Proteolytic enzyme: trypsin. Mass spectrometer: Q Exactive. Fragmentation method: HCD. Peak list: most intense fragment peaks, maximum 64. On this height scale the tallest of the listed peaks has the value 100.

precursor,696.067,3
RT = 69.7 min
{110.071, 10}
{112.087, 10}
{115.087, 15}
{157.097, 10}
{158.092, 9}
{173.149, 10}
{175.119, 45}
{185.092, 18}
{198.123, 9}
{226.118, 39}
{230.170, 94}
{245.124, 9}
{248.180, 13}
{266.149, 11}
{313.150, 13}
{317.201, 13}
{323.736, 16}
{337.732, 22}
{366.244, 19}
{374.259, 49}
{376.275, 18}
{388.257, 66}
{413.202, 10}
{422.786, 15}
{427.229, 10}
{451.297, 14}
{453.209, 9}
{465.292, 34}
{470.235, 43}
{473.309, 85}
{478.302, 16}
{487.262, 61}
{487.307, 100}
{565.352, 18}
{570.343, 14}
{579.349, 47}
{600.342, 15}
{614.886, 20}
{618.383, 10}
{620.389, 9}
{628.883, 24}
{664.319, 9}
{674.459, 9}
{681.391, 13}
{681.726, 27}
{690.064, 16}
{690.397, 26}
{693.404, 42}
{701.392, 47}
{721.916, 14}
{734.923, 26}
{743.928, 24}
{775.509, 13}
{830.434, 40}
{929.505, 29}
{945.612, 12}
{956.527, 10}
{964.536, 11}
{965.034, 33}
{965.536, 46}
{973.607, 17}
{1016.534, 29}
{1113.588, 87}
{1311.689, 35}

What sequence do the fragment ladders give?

The uncharged mass of the precursor at m/z 696.067 (3+) is 2085.179 Da.

y fragments, read from the C-terminus, starting with one water and one proton (19.018):
y1 175.119: +156.101 = R
y(n) 487.262: +312.143 = a gap, not read here
y(n) 600.342: +113.080 = L/I
y(n) 701.392: +101.050 = T
y(n) 830.434: +129.042 = E
y(n) 929.505: +99.071 = V
y(n) 1016.534: +87.029 = S
y(n) 1113.588: +97.054 = P
y(n) 1311.689: +198.101 = a gap consistent with P + T
Whole peptide (MH+) minus the last y ion: 774.50 = a gap, not read here

The b series is read from the N-terminus and starts from a proton (1.007):
b1 317.201: +316.194 = S with the terminal +229.16
b2 674.459: +357.258 = K(+229.16)
b3 775.509: +101.050 = T
b5 973.607: +198.098 = a gap consistent with P + T

Combined: (+229.16)-SK(+229.16)T<198.098>PSVETL<312.143>R. These steps give only the mass of each gap. Any L could be I.

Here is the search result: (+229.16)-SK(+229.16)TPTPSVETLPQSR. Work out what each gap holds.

PT accounts for the 198.098 gap (calc. 198.100).
PQS accounts for the 312.143 gap (calc. 312.143).
Its calculated mass is 2085.184 Da, and the precursor gives 2085.179.

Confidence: almost certain, 99%
Peak labels: 175.119 y1; 487.262 y4; 600.342 y5; 701.392 y6; 830.434 y7; 929.505 y8; 1016.534 y9; 1113.588 y10; 1311.689 y12; 317.201 b1; 674.459 b2; 337.732 b2 2+; 775.509 b3; 388.257 b3 2+; 973.607 b5; 487.307 b5 2+; 579.349 b7 2+; 628.883 b8 2+; 693.404 b9 2+; 743.928 b10 2+; 158.092 y1-NH3; 245.124 y2-NH3; 470.235 y4-NH3; 478.302 b5-H2O 2+; 570.343 b7-H2O 2+; 734.923 b10-H2O 2+; 945.612 a5; 690.064 precursor-H2O 3+; 690.397 precursor-NH3 3+; 157.097 internal PS-CO; 185.092 internal PS; 198.123 internal PQ-CO; 226.118 internal PQ; 313.150 internal PQS; 413.202 internal PSVE; 112.087 immonium R-NH3; 230.170 intact tag